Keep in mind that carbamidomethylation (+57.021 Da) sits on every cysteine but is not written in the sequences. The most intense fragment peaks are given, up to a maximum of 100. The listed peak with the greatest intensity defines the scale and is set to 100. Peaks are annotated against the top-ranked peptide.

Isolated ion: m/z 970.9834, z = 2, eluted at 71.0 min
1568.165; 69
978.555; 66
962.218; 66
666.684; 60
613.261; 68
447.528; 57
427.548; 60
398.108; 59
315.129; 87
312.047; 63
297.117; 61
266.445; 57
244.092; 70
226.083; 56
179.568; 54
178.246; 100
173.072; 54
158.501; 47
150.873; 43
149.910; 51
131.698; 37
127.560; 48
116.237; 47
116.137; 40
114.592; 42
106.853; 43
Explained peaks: 978.555 = y8 | 244.092 = b2 | 315.129 = b3 | 226.083 = b2-H2O | 297.117 = b3-H2O
Proposed peptides:
1. ENAIDYAWEYLVDVLK, 60%
2. something else, 40%
Neutral mass: 1939.952 Da

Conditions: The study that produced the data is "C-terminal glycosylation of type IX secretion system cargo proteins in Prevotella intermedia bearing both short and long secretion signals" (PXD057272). The sample was obtained from Prevotella intermedia ATCC 25611 = DSM 20706. Sample conditions: strain: ATCC 25611; medium: brain-heart infusion and tryptic soy broth with hemin, vitamin K and cysteine; time: 24 h growth. The enzyme used for digestion was trypsin. Measurements were performed with Orbitrap Fusion Lumos as the instrument.